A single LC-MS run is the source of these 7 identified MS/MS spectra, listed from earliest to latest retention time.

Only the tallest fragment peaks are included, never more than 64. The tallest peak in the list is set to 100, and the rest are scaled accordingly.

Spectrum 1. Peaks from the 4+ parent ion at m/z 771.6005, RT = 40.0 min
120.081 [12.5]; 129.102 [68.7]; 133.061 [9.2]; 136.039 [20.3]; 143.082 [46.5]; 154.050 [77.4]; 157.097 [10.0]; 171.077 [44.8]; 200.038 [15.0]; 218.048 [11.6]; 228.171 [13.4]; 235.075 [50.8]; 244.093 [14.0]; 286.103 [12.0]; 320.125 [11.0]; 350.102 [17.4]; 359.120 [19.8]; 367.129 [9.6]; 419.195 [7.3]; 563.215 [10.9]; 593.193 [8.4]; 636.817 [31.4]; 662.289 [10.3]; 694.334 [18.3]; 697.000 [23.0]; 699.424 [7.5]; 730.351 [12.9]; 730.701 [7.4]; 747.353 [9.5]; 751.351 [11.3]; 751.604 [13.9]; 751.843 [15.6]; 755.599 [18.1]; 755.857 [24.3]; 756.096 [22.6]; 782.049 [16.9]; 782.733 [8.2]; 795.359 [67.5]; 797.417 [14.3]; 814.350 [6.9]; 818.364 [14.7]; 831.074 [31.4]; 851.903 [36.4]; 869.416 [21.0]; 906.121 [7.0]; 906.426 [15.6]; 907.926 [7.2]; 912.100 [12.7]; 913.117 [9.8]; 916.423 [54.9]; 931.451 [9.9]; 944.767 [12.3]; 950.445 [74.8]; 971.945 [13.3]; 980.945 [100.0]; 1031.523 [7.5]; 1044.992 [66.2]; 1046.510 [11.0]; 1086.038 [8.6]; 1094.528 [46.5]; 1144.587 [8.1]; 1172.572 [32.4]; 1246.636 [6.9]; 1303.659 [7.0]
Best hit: SM[+15.9949]DQDFGVVKEEISDDNARLPC[+125.0477]FNGR
Confidence: 90%
Competing matches: none in contention
Fragment annotation: {"y6+": 818.364, "y7+": 931.451, "y10++": 636.817, "y11++": 694.334, "y12++": 751.843, "y13++": 795.359, "y14++": 851.903, "y15++": 916.423, "y16++": 980.945, "y17++": 1044.992, "y17+++": 697.000, "y18++": 1094.528, "y20++": 1172.572, "y20+++": 782.049, "y21+++": 831.074, "y22+++": 869.416, "y23+++": 912.100, "y24+++": 950.445, "b2+": 235.075, "b3+": 350.102, "b5+": 593.193, "y16-H2O++": 971.945, "b2-CH4SO+": 171.077, "b3-CH4SO+": 286.103, "p-CH4SO++++": 755.599, "GV-CO internal": 129.102, "GV internal": 157.097, "VK internal": 228.171, "DQ internal": 244.093, "DFG internal": 320.125, "DQD internal": 359.120, "DFGV internal": 419.195, "imm F": 120.081}

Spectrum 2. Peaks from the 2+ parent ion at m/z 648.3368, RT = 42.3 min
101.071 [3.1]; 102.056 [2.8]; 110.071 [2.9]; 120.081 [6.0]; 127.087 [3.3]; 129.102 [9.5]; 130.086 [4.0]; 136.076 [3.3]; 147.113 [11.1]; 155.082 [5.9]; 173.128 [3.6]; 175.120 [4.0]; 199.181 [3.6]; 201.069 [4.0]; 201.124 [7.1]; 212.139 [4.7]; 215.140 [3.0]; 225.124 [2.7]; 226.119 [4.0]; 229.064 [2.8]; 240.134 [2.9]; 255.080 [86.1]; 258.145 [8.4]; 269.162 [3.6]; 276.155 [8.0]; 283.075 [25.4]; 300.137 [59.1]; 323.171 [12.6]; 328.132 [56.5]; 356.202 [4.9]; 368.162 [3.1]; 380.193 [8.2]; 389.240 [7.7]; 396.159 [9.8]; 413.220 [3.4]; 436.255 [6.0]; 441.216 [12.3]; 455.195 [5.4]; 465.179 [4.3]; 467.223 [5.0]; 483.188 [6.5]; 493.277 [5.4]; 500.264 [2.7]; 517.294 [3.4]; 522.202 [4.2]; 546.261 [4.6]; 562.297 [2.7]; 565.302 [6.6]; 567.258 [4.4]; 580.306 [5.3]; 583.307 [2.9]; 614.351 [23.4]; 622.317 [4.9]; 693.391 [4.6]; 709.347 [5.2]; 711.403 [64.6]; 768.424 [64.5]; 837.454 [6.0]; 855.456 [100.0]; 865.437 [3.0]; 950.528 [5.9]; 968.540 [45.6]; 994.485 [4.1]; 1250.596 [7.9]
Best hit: C[+125.0477]VLSGPPQLEK
Confidence: 90%
Competing matches: none in contention
Fragment annotation: {"y1+": 147.113, "y2+": 276.155, "y3+": 389.240, "y4+": 517.294, "y5+": 614.351, "y6+": 711.403, "y6++": 356.202, "y7+": 768.424, "y8+": 855.456, "y9+": 968.540, "b2+": 328.132, "b3+": 441.216, "y1-H2O+": 129.102, "y1-NH3+": 130.086, "y2-H2O+": 258.145, "y6-H2O+": 693.391, "y9-H2O+": 950.528, "b5-H2O+": 567.258, "a1+": 201.069, "a2+": 300.137, "a3+": 413.220, "GP-CO internal": 127.087, "GP internal": 155.082, "LS-CO internal": 173.128, "LS internal": 201.124, "PQ internal": 226.119, "PPQ internal": 323.171, "GPPQ internal": 380.193, "PPQL internal": 436.255, "PPQLE internal": 565.302, "imm Q": 101.071, "imm E": 102.056}

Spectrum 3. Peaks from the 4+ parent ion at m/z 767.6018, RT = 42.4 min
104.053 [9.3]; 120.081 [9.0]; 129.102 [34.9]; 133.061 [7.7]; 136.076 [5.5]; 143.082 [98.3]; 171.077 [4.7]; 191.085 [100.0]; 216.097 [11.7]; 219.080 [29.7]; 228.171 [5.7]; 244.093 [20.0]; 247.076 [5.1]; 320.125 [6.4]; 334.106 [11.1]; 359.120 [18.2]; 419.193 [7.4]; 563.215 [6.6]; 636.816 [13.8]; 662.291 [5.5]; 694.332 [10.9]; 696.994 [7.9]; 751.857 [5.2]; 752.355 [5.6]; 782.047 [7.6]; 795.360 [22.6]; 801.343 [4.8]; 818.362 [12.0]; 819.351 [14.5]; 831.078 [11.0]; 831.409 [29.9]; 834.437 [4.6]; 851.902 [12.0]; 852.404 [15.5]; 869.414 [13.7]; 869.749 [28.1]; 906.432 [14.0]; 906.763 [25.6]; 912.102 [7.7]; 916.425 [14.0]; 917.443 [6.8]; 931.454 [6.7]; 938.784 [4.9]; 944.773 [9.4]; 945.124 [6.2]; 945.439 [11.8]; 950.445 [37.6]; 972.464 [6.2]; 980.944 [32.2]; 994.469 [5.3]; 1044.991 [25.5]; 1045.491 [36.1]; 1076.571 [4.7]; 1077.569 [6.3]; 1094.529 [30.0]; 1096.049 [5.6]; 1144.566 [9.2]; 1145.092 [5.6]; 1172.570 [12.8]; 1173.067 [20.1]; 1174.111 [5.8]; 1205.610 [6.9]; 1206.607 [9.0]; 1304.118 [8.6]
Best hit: SMDQDFGVVKEEISDDNARLPC[+125.0477]FNGR
Confidence: 90%
Competing matches: none in contention
Fragment annotation: {"y6+": 818.362, "y7+": 931.454, "y10++": 636.816, "y11++": 694.332, "y13++": 795.360, "y14++": 851.902, "y15++": 916.425, "y16++": 980.944, "y17++": 1044.991, "y17+++": 696.994, "y18++": 1094.529, "y20++": 1172.570, "y20+++": 782.047, "y21+++": 831.078, "y22+++": 869.414, "y23+++": 912.102, "y24+++": 950.445, "b2+": 219.080, "b3+": 334.106, "y6-NH3+": 801.343, "a2+": 191.085, "DQ-CO internal": 216.097, "VK internal": 228.171, "DQ internal": 244.093, "MD internal": 247.076, "DFG internal": 320.125, "DQD internal": 359.120, "DFGV internal": 419.193, "imm M": 104.053, "imm F": 120.081, "y21+++ 13C": 831.409, "y14++ 13C": 852.404, "y22+++ 13C": 869.749, "y17++ 13C": 1045.491, "y20++ 13C": 1173.067}

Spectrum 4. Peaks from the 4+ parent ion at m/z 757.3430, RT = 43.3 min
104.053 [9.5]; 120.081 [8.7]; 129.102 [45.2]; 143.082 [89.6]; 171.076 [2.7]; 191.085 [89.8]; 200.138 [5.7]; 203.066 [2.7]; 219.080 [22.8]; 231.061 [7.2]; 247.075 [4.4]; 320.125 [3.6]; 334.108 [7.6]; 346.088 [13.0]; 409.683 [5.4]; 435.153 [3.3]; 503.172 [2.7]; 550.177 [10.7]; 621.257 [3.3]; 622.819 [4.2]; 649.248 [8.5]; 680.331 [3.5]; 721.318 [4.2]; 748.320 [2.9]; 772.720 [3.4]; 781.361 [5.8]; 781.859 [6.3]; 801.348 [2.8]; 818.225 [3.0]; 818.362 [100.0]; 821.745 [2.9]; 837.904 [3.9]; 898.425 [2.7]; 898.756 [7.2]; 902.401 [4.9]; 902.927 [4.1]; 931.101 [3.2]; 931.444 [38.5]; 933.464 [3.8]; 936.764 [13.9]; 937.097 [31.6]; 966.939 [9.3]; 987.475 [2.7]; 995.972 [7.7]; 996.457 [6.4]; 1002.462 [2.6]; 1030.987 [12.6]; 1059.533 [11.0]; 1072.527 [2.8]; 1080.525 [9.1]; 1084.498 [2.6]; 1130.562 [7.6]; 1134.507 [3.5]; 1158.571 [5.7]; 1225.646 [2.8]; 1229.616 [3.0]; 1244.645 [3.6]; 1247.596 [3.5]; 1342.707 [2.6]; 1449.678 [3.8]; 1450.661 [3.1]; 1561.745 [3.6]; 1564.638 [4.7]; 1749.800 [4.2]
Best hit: SMDDDFGVVKEEISDDNAKLPC[+125.0477]FNGR
Confidence: 90%
Competing matches: none in contention
Fragment annotation: {"y5+": 721.318, "y6+": 818.362, "y6++": 409.683, "y7+": 931.444, "y8+": 1059.533, "y9+": 1130.562, "y10+": 1244.645, "y10++": 622.819, "y11++": 680.331, "y13++": 781.361, "y14++": 837.904, "y16++": 966.939, "y17++": 1030.987, "y18++": 1080.525, "y20++": 1158.571, "y20+++": 772.720, "y21+++": 821.745, "y23+++": 898.425, "y24+++": 936.764, "b2+": 219.080, "b3+": 334.108, "y6-NH3+": 801.348, "a2+": 191.085, "AK internal": 200.138, "SD internal": 203.066, "DD internal": 231.061, "MD internal": 247.075, "DFG internal": 320.125, "DDD internal": 346.088, "DDFG internal": 435.153, "imm M": 104.053, "imm F": 120.081, "y13++ 13C": 781.859, "y23+++ 13C": 898.756, "y24+++ 13C": 937.097}

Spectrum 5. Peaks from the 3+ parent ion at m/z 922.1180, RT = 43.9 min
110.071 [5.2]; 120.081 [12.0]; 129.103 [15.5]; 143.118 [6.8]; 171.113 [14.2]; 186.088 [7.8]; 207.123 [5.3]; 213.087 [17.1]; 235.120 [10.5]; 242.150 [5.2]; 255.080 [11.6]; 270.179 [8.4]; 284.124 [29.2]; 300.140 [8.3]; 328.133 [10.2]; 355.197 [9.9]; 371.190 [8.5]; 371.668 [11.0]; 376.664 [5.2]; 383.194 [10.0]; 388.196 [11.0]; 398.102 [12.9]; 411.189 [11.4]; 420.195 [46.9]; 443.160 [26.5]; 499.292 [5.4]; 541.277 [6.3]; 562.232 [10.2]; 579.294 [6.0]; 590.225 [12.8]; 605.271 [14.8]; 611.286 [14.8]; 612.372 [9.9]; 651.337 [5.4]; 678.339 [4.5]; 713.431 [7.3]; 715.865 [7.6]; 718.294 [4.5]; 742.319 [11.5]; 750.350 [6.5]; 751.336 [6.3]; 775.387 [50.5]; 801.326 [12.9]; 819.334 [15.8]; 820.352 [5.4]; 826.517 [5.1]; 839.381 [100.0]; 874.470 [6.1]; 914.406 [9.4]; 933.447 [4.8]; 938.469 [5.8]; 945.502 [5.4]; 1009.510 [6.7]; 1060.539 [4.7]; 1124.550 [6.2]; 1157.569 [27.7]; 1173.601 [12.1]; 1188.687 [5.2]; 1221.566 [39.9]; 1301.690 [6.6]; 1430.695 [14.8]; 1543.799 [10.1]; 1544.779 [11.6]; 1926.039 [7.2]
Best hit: C[+125.0477]VDFQTLKLQELPDAVPHGEM[+15.9949]PR
Confidence: 90%
Competing matches: none in contention
Fragment annotation: {"y5+": 605.271, "y6+": 742.319, "y6++": 371.668, "y7+": 839.381, "y7++": 420.195, "y11+": 1221.566, "y11++": 611.286, "b2+": 328.133, "b3+": 443.160, "b4+": 590.225, "b5+": 718.294, "b6+": 819.334, "b9+": 1173.601, "b10++": 651.337, "b11+": 1430.695, "b11++": 715.865, "b12+": 1543.799, "y5-CH4SO+": 541.277, "y7-CH4SO+": 775.387, "y7-CH4SO++": 388.196, "y7-H2O++": 411.189, "y11-CH4SO+": 1157.569, "b6-H2O+": 801.326, "b7-H2O+": 914.406, "a2+": 300.140, "a4+": 562.232, "AV-CO internal": 143.118, "AV internal": 171.113, "PH-CO internal": 207.123, "PD internal": 213.087, "PH internal": 235.120, "LQ internal": 242.150, "PDA internal": 284.124, "LQE internal": 371.190, "PDAV internal": 383.194, "imm H": 110.071, "imm F": 120.081}

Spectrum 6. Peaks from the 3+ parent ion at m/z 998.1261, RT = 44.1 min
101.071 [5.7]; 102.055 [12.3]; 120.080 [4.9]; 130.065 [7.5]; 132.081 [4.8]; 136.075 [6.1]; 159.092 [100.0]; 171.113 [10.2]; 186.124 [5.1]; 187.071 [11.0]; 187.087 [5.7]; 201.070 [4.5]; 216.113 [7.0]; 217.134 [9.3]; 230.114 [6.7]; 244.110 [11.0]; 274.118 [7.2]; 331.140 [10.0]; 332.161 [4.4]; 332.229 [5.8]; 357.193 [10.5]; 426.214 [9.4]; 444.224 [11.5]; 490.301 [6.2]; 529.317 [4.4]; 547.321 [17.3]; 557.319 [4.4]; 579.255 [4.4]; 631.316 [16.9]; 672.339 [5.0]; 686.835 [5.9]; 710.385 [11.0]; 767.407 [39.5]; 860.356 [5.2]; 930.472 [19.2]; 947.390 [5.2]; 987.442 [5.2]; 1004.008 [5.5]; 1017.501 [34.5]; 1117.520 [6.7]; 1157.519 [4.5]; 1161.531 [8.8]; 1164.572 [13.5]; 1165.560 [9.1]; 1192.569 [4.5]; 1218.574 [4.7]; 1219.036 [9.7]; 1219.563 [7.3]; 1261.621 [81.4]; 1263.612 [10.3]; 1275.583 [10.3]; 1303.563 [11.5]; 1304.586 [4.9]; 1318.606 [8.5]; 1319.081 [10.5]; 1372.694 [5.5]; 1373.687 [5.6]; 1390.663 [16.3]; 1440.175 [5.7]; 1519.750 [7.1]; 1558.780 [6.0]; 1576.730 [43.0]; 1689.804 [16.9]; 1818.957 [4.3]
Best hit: IGWSLDSC[+125.0477]STQLGEEPFSYGYGGTGKK
Confidence: 90%
Competing matches: none in contention
Fragment annotation: {"y3+": 332.229, "y5+": 490.301, "y6+": 547.321, "y7+": 710.385, "y8+": 767.407, "y9+": 930.472, "y10+": 1017.501, "y11+": 1164.572, "y12+": 1261.621, "y12++": 631.316, "y13+": 1390.663, "y15+": 1576.730, "y16+": 1689.804, "y20++": 1117.520, "y24++": 1318.606, "b2+": 171.113, "b3+": 357.193, "b4+": 444.224, "b5+": 557.319, "b6+": 672.339, "b8+": 987.442, "b11+": 1303.563, "y6-H2O+": 529.317, "y13-H2O++": 686.835, "b4-H2O+": 426.214, "GK internal": 186.124, "GE internal": 187.071, "GW-CO internal": 216.113, "TQ internal": 230.114, "GW internal": 244.110, "WS internal": 274.118, "GWS internal": 331.140, "PFS internal": 332.161, "imm Q": 101.071, "imm E": 102.055, "imm F": 120.080, "imm Y": 136.075, "imm W": 159.092}

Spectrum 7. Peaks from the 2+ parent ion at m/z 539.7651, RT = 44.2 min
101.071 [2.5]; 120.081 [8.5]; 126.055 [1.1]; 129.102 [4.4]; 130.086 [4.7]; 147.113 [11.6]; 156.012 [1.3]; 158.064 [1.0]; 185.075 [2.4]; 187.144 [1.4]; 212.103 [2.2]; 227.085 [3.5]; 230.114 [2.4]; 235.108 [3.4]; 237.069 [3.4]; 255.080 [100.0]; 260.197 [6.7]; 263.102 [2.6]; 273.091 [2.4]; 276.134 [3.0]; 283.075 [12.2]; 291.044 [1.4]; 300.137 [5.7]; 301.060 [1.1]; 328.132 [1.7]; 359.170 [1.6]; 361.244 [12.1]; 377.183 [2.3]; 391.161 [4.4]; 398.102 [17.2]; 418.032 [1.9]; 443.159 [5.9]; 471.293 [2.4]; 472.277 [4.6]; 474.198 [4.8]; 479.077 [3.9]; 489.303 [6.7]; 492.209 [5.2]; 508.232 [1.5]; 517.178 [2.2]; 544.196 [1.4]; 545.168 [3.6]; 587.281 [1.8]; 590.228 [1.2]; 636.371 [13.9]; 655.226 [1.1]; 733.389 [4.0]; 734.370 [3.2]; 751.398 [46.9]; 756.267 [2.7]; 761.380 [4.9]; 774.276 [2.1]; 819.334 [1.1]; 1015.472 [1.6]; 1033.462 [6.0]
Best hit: C[+125.0477]VDFQTLK
Confidence: 90%
Competing matches: none in contention
Fragment annotation: {"y1+": 147.113, "y2+": 260.197, "y3+": 361.244, "y4+": 489.303, "y5+": 636.371, "y6+": 751.398, "b2+": 328.132, "b3+": 443.159, "b4+": 590.228, "b6+": 819.334, "y1-H2O+": 129.102, "y1-NH3+": 130.086, "y4-H2O+": 471.293, "y4-NH3+": 472.277, "y6-H2O+": 733.389, "y6-NH3+": 734.370, "a2+": 300.137, "FQT-H2O internal": 359.170, "FQT internal": 377.183, "DFQ internal": 391.161, "DFQT internal": 492.209, "imm Q": 101.071, "imm F": 120.081}

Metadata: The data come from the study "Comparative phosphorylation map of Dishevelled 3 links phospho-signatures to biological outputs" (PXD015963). The material is from Homo sapiens. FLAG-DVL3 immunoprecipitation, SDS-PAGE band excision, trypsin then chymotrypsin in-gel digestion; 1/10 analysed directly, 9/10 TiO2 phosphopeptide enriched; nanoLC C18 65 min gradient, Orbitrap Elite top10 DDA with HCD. Sample details: strain: HEK293T; material: cells, anti-FLAG immunoprecipitate (DVL3 gel band); genotype: FLAG-DVL3 overexpression; treatment: PKCδ co-expression; extract: unenriched digest. enzyme=trypsin. Instrument = LTQ Orbitrap Elite; fragmentation = HCD.